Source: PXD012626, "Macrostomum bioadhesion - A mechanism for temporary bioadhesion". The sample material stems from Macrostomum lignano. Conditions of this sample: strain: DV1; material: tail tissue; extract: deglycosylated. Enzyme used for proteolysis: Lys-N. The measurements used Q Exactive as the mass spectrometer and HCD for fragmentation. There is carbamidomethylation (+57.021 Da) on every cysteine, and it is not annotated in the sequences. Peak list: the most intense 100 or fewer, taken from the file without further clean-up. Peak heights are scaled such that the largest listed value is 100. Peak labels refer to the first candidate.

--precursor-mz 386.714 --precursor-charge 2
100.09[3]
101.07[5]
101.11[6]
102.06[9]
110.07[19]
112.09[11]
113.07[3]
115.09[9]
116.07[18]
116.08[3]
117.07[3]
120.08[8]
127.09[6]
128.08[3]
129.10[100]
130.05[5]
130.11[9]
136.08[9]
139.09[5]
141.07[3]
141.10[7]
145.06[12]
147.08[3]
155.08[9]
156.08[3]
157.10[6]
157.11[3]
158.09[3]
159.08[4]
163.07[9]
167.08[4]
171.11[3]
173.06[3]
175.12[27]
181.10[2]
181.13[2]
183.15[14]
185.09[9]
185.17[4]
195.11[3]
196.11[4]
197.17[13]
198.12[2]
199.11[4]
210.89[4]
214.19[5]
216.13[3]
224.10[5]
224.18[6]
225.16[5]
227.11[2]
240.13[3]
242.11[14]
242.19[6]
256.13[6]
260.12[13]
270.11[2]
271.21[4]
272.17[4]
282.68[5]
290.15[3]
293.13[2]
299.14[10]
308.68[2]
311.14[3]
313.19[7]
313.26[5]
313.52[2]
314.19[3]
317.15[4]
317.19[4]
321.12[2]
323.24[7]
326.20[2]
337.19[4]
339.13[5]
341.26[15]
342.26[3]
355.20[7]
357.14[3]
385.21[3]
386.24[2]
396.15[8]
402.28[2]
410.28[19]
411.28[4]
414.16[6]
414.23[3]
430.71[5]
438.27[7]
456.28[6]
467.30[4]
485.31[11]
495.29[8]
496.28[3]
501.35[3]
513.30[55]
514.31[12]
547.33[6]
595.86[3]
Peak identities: 163.07 = y2 +SG | 260.12 = y3 +P | 317.15 = y4 +G | 242.19 = b2 +KI | 341.26 = b3 +V | 456.28 = b4 +D | 513.30 = b5 +G | 145.06 = y2-H2O | 242.11 = y3-H2O | 299.14 = y4-H2O | 414.16 = y5-H2O | 224.18 = b2-H2O | 225.16 = b2-NH3 | 323.24 = b3-H2O | 438.27 = b4-H2O | 495.29 = b5-H2O | 496.28 = b5-NH3 | 101.11 = a1 | 214.19 = a2 | 313.26 = a3 | 485.31 = a5 | 270.11 = internal DGP | 357.14 = internal DGPS | 385.21 = internal IVDG | 342.26 = b3 iso1 | 514.31 = b5 iso1
Hits:
- KIVDGPSG (0.99)
Mods: none | Calculated mass: 771.4127 Da | Intensity explained: 32% | Bond coverage: 5 of 7 | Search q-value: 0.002